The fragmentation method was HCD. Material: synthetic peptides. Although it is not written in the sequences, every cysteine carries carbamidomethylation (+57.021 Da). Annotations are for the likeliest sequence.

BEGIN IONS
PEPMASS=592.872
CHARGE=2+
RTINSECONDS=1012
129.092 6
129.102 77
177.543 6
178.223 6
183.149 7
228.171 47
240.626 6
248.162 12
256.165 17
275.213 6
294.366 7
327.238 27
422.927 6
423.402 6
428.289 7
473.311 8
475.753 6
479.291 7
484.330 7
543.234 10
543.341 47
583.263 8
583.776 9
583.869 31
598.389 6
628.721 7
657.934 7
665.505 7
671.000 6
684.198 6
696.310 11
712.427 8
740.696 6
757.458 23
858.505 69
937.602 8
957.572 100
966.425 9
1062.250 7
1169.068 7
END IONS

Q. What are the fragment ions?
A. y2 = 248.16, y4 = 473.31, y7 = 757.46, y8 = 858.51, y9 = 957.57, y9++ = 479.29, y10++ = 543.34, b2 = 228.17, b3 = 327.24, b4 = 428.29, b6 = 598.39, b7 = 712.43, y1-H2O = 129.10, precursor-H2O++ = 583.87

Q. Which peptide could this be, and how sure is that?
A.
#1 VKVTGLNPKTK (prob. 99%)

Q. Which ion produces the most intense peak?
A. At m/z 957.572: y9, corresponding to the last 9 residues (VTGLNPKTK), charge 1+.

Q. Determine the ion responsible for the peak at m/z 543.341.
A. m/z 543.341 is labelled y10++, which refers to the last 10 residues (KVTGLNPKTK), charge 2+.

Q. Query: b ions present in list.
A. b2, b3, b4, b6 and b7.

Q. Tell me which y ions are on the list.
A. y2, y4, y7, y8, y9 and y10.